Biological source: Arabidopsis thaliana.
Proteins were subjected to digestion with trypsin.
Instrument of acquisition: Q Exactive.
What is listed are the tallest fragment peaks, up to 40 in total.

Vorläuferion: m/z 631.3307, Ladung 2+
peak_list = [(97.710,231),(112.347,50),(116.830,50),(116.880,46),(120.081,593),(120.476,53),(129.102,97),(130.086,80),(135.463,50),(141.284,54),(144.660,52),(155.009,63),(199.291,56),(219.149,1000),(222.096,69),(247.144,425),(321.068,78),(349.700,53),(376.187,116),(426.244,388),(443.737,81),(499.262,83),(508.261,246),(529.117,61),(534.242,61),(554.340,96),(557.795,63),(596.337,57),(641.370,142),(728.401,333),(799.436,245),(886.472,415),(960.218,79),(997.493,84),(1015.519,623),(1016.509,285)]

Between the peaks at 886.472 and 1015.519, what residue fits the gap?
The gap comes to 129.047. The residue that fits is glutamate (E), residue mass 129.043.

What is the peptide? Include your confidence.
FVESASSKPGPR [secure, 99%]

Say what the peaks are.
y4 at 426.24; y5 at 554.34; y6 at 641.37; y7 at 728.40; y8 at 799.44; y9 at 886.47; y9^2 at 443.74; y10 at 1015.52; y10^2 at 508.26; y11^2 at 557.80; b2 at 247.14; b3 at 376.19; y10-H2O at 997.49; y10-H2O^2 at 499.26; a2 at 219.15; imm F at 120.08

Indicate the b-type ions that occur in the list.
b2 and b3.

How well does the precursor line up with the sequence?
m/z calculated: 631.3304. Resulting error: +0.5 ppm.

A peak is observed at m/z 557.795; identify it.
That's y11^2 at m/z 557.795, in other words the last 11 residues (VESASSKPGPR), charge 2+.